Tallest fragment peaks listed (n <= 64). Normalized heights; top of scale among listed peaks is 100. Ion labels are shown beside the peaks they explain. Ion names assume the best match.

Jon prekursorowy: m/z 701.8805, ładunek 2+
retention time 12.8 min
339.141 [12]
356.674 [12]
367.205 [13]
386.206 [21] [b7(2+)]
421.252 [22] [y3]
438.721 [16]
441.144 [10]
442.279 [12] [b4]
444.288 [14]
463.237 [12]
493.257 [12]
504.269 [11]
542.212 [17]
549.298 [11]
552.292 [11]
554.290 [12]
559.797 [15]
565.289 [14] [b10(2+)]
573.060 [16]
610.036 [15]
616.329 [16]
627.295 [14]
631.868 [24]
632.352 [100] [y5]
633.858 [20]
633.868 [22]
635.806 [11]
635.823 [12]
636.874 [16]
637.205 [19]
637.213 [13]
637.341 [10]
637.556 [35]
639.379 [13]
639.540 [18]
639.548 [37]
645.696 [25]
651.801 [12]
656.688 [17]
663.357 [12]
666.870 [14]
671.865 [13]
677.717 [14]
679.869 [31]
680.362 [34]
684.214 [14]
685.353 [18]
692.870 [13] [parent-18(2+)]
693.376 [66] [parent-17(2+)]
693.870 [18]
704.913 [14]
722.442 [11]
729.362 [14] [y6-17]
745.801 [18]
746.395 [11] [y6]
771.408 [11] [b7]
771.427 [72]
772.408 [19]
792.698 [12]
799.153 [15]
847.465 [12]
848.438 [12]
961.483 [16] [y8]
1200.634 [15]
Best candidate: ATLRNTNPNFVR, probability 90%
Matched intensity: 25%
Cleavages seen: 5 of 11
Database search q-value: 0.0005
Measured neutral mass: 1401.746 Da
Order not shown by the fragments: A1-R4, N5-T6, P8-N9, V11-R12

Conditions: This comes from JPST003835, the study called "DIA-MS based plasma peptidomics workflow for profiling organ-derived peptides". The sample was sourced from Mus musculus. Recorded for this sample: material: kidney; extract: endogenous peptide extract. No protease was added before measurement. For these measurements the instrument was timsTOF HT.